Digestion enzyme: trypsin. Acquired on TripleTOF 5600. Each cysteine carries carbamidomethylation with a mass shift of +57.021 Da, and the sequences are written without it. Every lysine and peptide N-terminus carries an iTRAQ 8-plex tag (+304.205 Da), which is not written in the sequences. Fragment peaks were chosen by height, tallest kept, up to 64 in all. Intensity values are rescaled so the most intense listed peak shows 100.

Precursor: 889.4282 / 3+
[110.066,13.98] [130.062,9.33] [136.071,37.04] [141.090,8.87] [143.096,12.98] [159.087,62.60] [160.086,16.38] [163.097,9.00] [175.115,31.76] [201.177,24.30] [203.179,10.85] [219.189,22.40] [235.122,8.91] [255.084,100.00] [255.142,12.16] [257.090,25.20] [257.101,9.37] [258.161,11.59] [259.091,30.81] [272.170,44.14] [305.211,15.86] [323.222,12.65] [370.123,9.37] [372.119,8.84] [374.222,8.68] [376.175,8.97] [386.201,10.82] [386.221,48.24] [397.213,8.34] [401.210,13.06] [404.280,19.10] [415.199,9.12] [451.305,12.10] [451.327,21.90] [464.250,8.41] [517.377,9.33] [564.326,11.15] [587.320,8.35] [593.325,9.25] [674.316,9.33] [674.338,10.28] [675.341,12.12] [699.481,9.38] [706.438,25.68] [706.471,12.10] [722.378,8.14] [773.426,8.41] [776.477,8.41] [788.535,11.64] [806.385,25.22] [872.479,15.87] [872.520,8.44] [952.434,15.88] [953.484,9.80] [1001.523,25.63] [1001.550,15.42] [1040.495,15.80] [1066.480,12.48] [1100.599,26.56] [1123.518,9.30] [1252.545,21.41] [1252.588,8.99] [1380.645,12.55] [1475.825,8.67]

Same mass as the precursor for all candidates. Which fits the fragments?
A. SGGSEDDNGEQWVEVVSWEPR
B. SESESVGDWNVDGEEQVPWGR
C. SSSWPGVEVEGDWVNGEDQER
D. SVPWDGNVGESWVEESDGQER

The peptide is SGGSEDDNGEQWVEVVSWEPR (A). Matched b and y fragment ions: 10 for A, 1 for B, 1 for C and 1 for D.

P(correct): 0.99
Fragment assignments: 175.115: y1 | 272.170: y2 | 401.210: y3 | 674.316: y5 | 872.479: y7 | 1001.523: y8 | 1100.599: y9 | 593.325: b4 | 722.378: b5 | 952.434: b7 | 1066.480: b8 | 1252.545: b10 | 255.142: y2-17